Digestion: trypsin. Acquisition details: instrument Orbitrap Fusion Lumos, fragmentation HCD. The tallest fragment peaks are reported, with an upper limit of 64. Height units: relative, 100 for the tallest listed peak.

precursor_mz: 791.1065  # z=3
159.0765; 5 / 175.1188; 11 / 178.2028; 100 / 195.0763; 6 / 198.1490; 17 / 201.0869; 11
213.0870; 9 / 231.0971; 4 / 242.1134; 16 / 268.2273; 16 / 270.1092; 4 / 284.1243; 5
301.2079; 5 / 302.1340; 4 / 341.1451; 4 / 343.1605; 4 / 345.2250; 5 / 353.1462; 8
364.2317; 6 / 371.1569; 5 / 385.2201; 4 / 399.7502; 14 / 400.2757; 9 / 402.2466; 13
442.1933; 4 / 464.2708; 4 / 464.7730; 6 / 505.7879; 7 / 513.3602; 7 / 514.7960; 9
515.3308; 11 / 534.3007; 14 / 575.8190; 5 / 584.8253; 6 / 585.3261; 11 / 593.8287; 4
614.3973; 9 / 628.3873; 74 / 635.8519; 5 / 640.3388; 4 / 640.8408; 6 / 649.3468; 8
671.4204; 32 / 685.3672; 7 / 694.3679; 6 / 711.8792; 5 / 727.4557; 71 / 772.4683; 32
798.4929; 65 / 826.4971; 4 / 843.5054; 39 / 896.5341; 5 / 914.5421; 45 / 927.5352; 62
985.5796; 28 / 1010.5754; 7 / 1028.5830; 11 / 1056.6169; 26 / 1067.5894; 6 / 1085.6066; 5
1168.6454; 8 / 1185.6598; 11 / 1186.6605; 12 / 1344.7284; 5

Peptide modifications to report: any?
Yes. Modification(s): a TMT 6/10/11-plex tag on the N-terminus.

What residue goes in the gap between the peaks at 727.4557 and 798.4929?
A gap of 71.0372 fits alanine (A), residue mass 71.0371.

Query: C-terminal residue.
Arginine (R).

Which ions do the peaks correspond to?
159.08 int. TG, 175.12 y(1), 201.09 int. AE, 213.09 int. ET-H2O, 231.10 int. ET, 284.12 int. AET-H2O, 301.21 b(1), 302.13 int. AET, 343.16 int. EAAA, 345.23 y(3), 385.22 y(4)-NH3, 400.28 b(2), 402.25 y(4), 513.36 b(3), 515.33 y(5), 584.83 y(13)-NH3++, 614.40 y(6), 628.39 b(4), 671.42 y(7), 727.46 b(5), 772.47 y(8), 798.49 b(6), 843.51 y(9), 896.53 y(10)-H2O, 914.54 y(10), 927.54 b(7), 985.58 y(11), 1010.58 b(8)-H2O, 1028.58 b(8), 1056.62 y(12), 1067.59 b(9)-H2O, 1085.61 b(9), 1168.65 b(10)-H2O, 1185.66 y(13), 1186.66 b(10)

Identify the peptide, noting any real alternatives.
#1 [TMT6plex]-AVLDVAETGTEAAAATGVIGGIR | 99%

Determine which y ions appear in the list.
y1, y3, y4, y5, y6, y7, y8, y9, y10, y11, y12 and y13.